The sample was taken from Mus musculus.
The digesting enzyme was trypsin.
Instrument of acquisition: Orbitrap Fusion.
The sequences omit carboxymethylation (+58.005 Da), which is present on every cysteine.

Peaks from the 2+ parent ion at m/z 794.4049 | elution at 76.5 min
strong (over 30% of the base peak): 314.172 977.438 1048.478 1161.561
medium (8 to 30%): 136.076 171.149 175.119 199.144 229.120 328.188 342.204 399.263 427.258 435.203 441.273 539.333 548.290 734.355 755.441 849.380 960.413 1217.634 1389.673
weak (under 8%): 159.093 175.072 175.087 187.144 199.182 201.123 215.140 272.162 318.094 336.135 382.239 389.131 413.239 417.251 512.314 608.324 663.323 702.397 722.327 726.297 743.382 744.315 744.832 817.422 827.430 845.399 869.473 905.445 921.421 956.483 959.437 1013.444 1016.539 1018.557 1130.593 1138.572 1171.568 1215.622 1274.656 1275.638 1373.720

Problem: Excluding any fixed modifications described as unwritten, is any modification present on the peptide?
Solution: No, there is none to report.

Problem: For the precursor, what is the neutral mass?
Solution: The expression (m/z − 1.00728) × 2 evaluates to 1586.795 Da.

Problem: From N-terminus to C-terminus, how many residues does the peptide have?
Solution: 14 residues.

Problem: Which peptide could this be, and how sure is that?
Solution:
1. VVDLLAQDADIVCR (confidence 99%)

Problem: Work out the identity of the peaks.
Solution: y1 +R at 175.119, y2 +C at 336.135, y3 +V at 435.203, y4 +I at 548.290, y6 +AD at 734.355, y7 +D at 849.380, y8 +Q at 977.438, y9 +A at 1048.478, y10 +L at 1161.561, y11 +L at 1274.656, y12 +D at 1389.673, b2 +VV at 199.144, b3 +D at 314.172, b4 +L at 427.258, y8-H2O at 959.437, y8-NH3 at 960.413, a2 at 171.149, a4 at 399.263, int DL-CO at 201.123, int DL at 229.120, int VDL at 328.188, int DLL at 342.204, int DLLA at 413.239, int VDLL at 441.273

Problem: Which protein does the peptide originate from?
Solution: Adenylosuccinate synthetase isozyme 2 (Adss2, P46664), residues 46 to 59.